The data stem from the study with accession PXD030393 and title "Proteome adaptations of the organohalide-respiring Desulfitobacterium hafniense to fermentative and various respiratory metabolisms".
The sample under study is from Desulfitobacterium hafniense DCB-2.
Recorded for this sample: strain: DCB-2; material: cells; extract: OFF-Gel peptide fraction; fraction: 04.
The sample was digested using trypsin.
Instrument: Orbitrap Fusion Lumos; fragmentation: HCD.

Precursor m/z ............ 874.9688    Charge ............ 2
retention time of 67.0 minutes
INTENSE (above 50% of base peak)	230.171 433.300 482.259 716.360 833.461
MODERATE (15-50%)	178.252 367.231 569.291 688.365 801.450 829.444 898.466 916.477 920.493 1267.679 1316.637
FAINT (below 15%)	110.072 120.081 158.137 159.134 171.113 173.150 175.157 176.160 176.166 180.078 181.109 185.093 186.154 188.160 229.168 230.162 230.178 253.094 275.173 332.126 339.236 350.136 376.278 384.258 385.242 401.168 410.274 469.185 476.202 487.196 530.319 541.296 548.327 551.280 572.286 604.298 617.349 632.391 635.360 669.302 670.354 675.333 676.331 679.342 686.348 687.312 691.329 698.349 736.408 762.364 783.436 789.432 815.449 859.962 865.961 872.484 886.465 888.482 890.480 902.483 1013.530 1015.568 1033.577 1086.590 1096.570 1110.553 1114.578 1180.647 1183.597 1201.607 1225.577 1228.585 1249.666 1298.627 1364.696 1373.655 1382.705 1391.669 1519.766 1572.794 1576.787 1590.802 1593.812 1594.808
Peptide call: (+229.16)-HDSFISPTSDGK(+229.16) (high)
Formula: C71[13C]8H123N17[15N]2O25
Theoretical neutral mass: 1747.9147 Da
Precursor mass error: +4.8 ppm
Bonds covered: 11 of 11
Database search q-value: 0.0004
Protein's organism: Desulfitobacterium hafniense
Measured neutral mass: 1747.923 Da
Residues whose order the peaks leave open: none
Labelled peaks:
110.07 H immonium
120.08 F immonium
185.09 int. SP
230.17 tag ion
332.13 int. DSF-H2O
339.24 a(1)+
350.14 int. DSF
367.23 b(1)+
376.28 y(1)+
401.17 int. PTSD
433.30 y(2)+
482.26 b(2)+
530.32 y(3)-H2O+
541.30 a(3)+
548.33 y(3)+
551.28 b(3)-H2O+
569.29 b(3)+
617.35 y(4)-H2O+
635.36 y(4)+
688.37 a(4)+
698.35 b(4)-H2O+
716.36 b(4)+
736.41 y(5)+
801.45 a(5)+
815.45 y(6)-H2O+
829.44 b(5)+
833.46 y(6)+
865.96 precursor-H2O++
888.48 a(6)+
898.47 b(6)-H2O+
902.48 y(7)-H2O+
916.48 b(6)+
920.49 y(7)+
1013.53 b(7)+
1015.57 y(8)-H2O+
1033.58 y(8)+
1086.59 a(8)+
1096.57 b(8)-H2O+
1114.58 b(8)+
1180.65 y(9)+
1183.60 b(9)-H2O+
1201.61 b(9)+
1249.67 y(10)-H2O+
1267.68 y(10)+
1298.63 b(10)-H2O+
1316.64 b(10)+
1364.70 y(11)-H2O+
1373.66 b(11)+
1382.71 y(11)+